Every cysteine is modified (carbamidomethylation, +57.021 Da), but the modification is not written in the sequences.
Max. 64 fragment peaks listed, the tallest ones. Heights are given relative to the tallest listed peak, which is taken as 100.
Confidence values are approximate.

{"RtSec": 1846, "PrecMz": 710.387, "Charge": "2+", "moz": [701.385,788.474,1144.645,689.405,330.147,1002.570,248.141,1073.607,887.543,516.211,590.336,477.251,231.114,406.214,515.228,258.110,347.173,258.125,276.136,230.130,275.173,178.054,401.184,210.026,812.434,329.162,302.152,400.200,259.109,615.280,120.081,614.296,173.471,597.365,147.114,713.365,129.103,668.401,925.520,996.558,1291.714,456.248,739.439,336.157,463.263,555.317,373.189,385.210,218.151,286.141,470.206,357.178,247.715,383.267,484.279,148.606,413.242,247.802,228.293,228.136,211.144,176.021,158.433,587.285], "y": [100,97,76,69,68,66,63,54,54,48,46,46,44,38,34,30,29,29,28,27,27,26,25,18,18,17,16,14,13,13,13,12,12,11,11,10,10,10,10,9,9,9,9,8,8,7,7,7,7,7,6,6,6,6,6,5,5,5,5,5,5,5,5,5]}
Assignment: QFAADVVVLAMGAK
How sure: 0.99
Other contenders: none in contention
Modified residues: none | Formula: C64H106N16O18S | Calculated monoisotopic mass: 1418.7592 Da | Matched intensity: 82% | Order taken from the database: none
Peaks accounted for:
m/z 120.08: imm(F)
m/z 129.10: y_1-H2O
m/z 147.11: y_1
m/z 218.15: y_2
m/z 248.14: a_2
m/z 258.11: int(AAD)
m/z 258.13: b_2-H2O
m/z 259.11: b_2-NH3
m/z 275.17: y_3
m/z 276.14: b_2
m/z 286.14: int(ADV)
m/z 329.16: b_3-H2O
m/z 330.15: b_3-NH3
m/z 347.17: b_3
m/z 357.18: int(AADV)
m/z 383.27: int(VVLA)
m/z 385.21: int(ADVV)
m/z 400.20: b_4-H2O
m/z 401.18: b_4-NH3
m/z 406.21: y_4
m/z 413.24: int(DVVV)
m/z 477.25: y_5
m/z 515.23: b_5-H2O
m/z 516.21: b_5-NH3
m/z 590.34: y_6
m/z 614.30: b_6-H2O
m/z 615.28: b_6-NH3
m/z 689.41: y_7
m/z 701.39: precursor-H2O 2+
m/z 713.37: b_7-H2O
m/z 788.47: y_8
m/z 812.43: b_8-H2O
m/z 887.54: y_9
m/z 925.52: b_9-H2O
m/z 996.56: b_10-H2O
m/z 1002.57: y_10
m/z 1073.61: y_11
m/z 1144.65: y_12
m/z 1291.71: y_13

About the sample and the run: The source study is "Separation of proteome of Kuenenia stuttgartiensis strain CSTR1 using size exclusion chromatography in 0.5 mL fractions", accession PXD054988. The biological source of the sample is Candidatus Kuenenia stuttgartensis. Sample conditions: run type: fraction series; strain: CSTR1; material: cell extract; extract: size exclusion fraction F18 (0.5 mL); fraction: F18. The proteins were cleaved with trypsin. Peptides were fragmented with HCD and the spectra were recorded on Orbitrap Fusion.